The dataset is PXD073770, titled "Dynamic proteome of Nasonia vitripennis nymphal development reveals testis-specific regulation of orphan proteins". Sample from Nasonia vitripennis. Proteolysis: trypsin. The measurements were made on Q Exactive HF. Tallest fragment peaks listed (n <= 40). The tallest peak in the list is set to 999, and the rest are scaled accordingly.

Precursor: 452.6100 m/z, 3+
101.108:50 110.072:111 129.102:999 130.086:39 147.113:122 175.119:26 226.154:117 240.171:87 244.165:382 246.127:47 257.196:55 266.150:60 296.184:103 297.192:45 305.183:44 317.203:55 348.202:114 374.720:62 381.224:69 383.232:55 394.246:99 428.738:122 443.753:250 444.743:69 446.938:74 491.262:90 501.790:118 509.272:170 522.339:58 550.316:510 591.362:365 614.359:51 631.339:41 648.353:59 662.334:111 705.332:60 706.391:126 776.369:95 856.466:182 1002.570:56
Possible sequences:
  KKPPAKDPIHPK - 0.99
Elemental formula: C63H106N18O15; Precursor error: -0.2 ppm; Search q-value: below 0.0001; Observed mass: 1354.808 Da; Stretches of unproven order: P8-I9
Fragment ions:
101.108 50 a1
110.072 111 imm H
129.102 999 b2++
130.086 39 y1-NH3
147.113 122 y1
175.119 26 none
226.154 117 b4++
240.171 87 b2-NH3
244.165 382 y2
246.127 47 none
257.196 55 b2
266.150 60 internal-PPA
296.184 103 y5++
297.192 45 internal-PAK
305.183 44 none
317.203 55 b6-NH3++
348.202 114 internal-PIH
374.720 62 b7-NH3++
381.224 69 y3
383.232 55 b7++
394.246 99 internal-KPPA
428.738 122 none
443.753 250 none
444.743 69 none
446.938 74 parent-NH3+++
491.262 90 none
501.790 118 y9++
509.272 170 internal-PPAKD
522.339 58 b5
550.316 510 y10++
591.362 365 y5
614.359 51 y11++
631.339 41 none
648.353 59 none
662.334 111 none
705.332 60 none
706.391 126 y6
776.369 95 none
856.466 182 none
1002.570 56 y9